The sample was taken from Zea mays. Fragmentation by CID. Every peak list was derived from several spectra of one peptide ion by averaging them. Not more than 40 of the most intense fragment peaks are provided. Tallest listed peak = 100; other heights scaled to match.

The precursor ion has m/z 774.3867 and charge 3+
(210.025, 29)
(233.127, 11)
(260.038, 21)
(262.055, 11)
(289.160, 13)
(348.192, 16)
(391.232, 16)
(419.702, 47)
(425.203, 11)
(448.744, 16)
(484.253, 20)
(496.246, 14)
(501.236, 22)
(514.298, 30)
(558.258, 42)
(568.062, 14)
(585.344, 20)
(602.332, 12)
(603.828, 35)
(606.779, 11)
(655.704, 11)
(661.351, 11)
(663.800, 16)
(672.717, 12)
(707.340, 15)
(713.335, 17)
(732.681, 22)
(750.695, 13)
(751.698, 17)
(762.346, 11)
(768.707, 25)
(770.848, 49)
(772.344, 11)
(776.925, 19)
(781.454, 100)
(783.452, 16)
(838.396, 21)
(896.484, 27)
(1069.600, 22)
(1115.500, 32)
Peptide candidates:
1. RMHANLDYNPNVDPVAPLER | 99%
PTMs: none
Elemental formula: C100H157N31O31S
Theoretical neutral mass: 2320.1382 Da
Backbone bonds with an ion: 11 of 19
Source protein: Beta-amylase (BMY1, P55005)
Residues: 438-457
Taxon: Zea mays
Order not fixed by the main ion series: R1-H3, N5-D7, P14-V15, P17-R20
Peak assignments:
(210.025, 29) (?)
(233.127, 11) (?)
(260.038, 21) (?)
(262.055, 11) (?)
(289.160, 13) (?)
(348.192, 16) (?)
(391.232, 16) (y7^2)
(419.702, 47) (b7^2)
(425.203, 11) (b3)
(448.744, 16) (y8^2)
(484.253, 20) (?)
(496.246, 14) (b4)
(501.236, 22) (b8^2)
(514.298, 30) (y4)
(558.258, 42) (b9^2)
(568.062, 14) (?)
(585.344, 20) (y5)
(602.332, 12) (?)
(603.828, 35) (y11^2)
(606.779, 11) (b10^2)
(655.704, 11) (?)
(661.351, 11) (?)
(663.800, 16) (b11^2)
(672.717, 12) (?)
(707.340, 15) (?)
(713.335, 17) (b12^2)
(732.681, 22) (?)
(750.695, 13) (?)
(751.698, 17) (?)
(762.346, 11) (b13-NH3^2)
(768.707, 25) (p-NH3^3)
(770.848, 49) (b13^2)
(772.344, 11) (?)
(776.925, 19) (?)
(781.454, 100) (y7)
(783.452, 16) (?)
(838.396, 21) (b7)
(896.484, 27) (y8)
(1069.600, 22) (?)
(1115.500, 32) (b9)